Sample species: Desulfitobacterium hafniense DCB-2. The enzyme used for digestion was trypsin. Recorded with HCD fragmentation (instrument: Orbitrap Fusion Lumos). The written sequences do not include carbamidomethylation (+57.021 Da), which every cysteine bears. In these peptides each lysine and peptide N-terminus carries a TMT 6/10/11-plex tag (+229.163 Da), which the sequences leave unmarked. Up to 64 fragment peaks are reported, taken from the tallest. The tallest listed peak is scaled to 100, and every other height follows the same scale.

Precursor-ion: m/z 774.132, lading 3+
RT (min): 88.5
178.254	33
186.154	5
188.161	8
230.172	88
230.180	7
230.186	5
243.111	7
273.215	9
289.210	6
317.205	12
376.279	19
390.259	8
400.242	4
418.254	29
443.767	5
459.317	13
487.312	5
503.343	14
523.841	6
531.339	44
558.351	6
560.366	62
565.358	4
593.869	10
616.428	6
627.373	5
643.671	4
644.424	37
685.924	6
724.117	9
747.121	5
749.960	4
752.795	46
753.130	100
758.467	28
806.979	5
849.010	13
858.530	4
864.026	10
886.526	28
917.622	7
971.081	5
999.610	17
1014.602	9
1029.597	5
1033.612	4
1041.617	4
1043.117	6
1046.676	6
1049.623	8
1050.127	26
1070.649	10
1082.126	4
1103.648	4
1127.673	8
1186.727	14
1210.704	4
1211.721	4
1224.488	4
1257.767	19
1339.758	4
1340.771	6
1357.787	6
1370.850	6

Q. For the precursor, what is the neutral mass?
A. Taking the proton mass 1.00728 off the m/z and then multiplying by 3 gives 2319.374 Da.

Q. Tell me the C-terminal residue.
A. Lysine, i.e. K.

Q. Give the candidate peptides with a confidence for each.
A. STLLNQLAGM(ox)EKPSK, very strong, 99%

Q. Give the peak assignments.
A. {"whole tag": 230.172, "a1+": 289.210, "b1+": 317.205, "y1+": 376.279, "a2+": 390.259, "b2-H2O+": 400.242, "b2+": 418.254, "y4++": 459.317, "a3+": 503.343, "y5++": 523.841, "b3+": 531.339, "y3+": 560.366, "a4+": 616.428, "b4+": 644.424, "parent-CH4SO+++": 752.795, "parent-CH4SO+++ isotope": 753.130, "b5+": 758.467, "a6+": 858.530, "b6+": 886.526, "y4+": 917.622, "b7+": 999.610, "y5+": 1046.676, "b8+": 1070.649, "b9+": 1127.673, "y7-CH4SO+": 1186.727, "b10-CH4SO+": 1210.704, "y8-CH4SO+": 1257.767, "b11-CH4SO+": 1339.758, "b11-CH4SO+ isotope": 1340.771, "y9-CH4SO+": 1370.850}

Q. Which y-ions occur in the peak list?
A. y1, y3, y4 and y5.

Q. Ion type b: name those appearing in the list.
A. b1, b2, b3, b4, b5, b6, b7, b8 and b9.

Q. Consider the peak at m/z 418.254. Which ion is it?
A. m/z 418.254 = b2+; the first 2 residues (ST), charge 1+.

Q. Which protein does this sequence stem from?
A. ABC transporter related (Dhaf_0492, B8FU10), residues 51 to 65.